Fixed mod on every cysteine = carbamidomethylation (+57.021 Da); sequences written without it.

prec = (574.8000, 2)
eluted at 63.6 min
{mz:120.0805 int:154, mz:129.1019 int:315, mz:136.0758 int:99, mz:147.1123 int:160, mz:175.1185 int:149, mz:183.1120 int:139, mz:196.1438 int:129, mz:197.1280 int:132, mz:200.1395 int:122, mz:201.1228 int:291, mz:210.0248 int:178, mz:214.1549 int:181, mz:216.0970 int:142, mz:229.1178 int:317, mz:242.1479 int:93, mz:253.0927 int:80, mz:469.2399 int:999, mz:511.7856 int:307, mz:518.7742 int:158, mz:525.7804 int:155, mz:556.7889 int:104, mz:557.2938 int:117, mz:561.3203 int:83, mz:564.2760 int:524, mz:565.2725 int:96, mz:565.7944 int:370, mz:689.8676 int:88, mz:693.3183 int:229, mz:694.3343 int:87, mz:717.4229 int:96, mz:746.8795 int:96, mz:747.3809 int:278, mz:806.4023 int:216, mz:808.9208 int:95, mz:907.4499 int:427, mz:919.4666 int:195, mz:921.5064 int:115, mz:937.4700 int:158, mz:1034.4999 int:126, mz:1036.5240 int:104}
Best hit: QLTLEPYER
Assignment confidence: 0.99
Could also be: none
Mods: none; Molecular formula: C51H81N13O17; Matched intensity: 29%; Bond coverage: 5 of 8; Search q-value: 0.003; Cleavage: one end was not made by the enzyme
Peaks accounted for:
136.0758	Imm-Y
175.1185	y1
214.1549	a2
242.1479	b2
564.2760	y4
565.7944	prec-H2O^2
693.3183	y5
806.4023	y6
907.4499	y7

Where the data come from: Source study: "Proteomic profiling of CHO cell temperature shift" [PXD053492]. The sample is from Cricetulus griseus. Sample details: strain: CHO-K1 (monoclonal antibody producing); material: cells; medium: SFM-II; treatment: 37 °C (no shift). The proteins underwent trypsin digestion. The instrument in this experiment was Orbitrap Eclipse; ions were fragmented by HCD.